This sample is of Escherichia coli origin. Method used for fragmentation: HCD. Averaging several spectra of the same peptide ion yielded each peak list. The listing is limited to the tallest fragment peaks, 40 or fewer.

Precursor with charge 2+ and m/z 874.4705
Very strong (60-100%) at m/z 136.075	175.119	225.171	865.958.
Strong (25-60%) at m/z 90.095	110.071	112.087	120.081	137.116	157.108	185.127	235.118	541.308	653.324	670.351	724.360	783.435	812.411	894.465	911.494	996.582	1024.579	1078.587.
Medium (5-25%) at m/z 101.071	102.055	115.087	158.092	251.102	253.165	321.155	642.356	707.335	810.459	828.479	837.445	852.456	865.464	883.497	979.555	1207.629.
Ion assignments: 865.958 -> precursor-NH3^2+ | 175.119 -> y(1) | 136.075 -> immonium Y | 996.582 -> a(9) | 911.494 -> b(8) | 1024.579 -> b(9) | 670.351 -> b(6) | 724.360 -> y(6) | 112.087 -> immonium R-NH3 | 185.127 -> internal LA | 1078.587 -> y(9) | 894.465 -> b(8)-NH3 | 541.308 -> b(5) | 783.435 -> b(7) | 157.108 -> y(1)-H2O | 653.324 -> b(6)-NH3 | 707.335 -> y(6)-NH3 | 321.155 -> y(2)-NH3 | 253.165 -> b(2)-NH3 | 158.092 -> y(1)-NH3 | 865.464 -> precursor-H2O^2+ | 883.497 -> a(8) | 101.071 -> immonium Q | 102.055 -> immonium E | 1207.629 -> y(10) | 837.445 -> y(7) | 642.356 -> a(6)
Candidate peptides: {"RLAAEELQLPTSTYR": "90%"}
PTMs: none
Share of listed intensity explained: 70%
Backbone bonds with an ion: 6 of 14
Protein's organism: Escherichia coli